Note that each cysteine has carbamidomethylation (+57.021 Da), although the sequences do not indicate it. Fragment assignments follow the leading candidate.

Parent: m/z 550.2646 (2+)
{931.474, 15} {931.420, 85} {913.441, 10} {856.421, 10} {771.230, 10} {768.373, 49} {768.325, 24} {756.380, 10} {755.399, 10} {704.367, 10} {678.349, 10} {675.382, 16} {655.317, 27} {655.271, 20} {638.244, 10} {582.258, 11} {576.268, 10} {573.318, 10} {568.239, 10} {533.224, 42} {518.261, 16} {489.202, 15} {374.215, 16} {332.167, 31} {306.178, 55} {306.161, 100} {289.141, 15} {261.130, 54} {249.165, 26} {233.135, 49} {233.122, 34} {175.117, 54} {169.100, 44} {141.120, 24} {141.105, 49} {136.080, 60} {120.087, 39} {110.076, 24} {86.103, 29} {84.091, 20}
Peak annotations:
| m/z | ion |
|---|---|
| 175.117 | y1+ |
| 306.161 | y2+ |
| 568.239 | y4+ |
| 655.271 | y5+ |
| 768.373 | y6+ |
| 931.420 | y7+ |
| 169.100 | b2+ |
| 332.167 | b3+ |
| 289.141 | y2-NH3+ |
| 638.244 | y5-NH3+ |
| 913.441 | y7-H2O+ |
| 141.105 | a2+ |
Proposed peptides:
- APYLSFDMR [firm, 99%]
Elemental formula: C50H74N12O14S; Mass error: -2.0 ppm; Share of listed intensity explained: 41%; Bond coverage: 6 of 8; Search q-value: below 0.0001

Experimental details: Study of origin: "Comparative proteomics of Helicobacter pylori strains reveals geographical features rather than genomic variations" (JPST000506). Sample conditions: organism: Helicobacter pylori. The proteins were cleaved with trypsin.